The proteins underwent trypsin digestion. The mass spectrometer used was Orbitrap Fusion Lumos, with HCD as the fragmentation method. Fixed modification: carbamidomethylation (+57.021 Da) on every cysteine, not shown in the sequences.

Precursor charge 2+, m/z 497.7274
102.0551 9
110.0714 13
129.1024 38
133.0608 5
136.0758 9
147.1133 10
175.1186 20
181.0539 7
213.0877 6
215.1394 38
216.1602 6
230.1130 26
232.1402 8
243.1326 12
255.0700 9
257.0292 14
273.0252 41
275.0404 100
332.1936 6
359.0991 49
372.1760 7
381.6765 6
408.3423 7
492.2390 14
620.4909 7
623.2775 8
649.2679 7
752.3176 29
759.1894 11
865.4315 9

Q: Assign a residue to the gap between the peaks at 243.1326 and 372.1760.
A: A gap of 129.0434 fits glutamate (E), residue mass 129.0426.

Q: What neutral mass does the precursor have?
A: 993.440 Da, calculated as (m/z − 1.00728) × 2.

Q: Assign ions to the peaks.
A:
y1+ 147.11
y5+ 492.24
y6+ 623.28
y7+ 752.32
b2+ 243.13
b3+ 372.18
y1-H2O+ 129.10
a2+ 215.14
E immonium 102.06

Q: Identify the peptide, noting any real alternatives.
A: LEEMSSGNK, probability 99%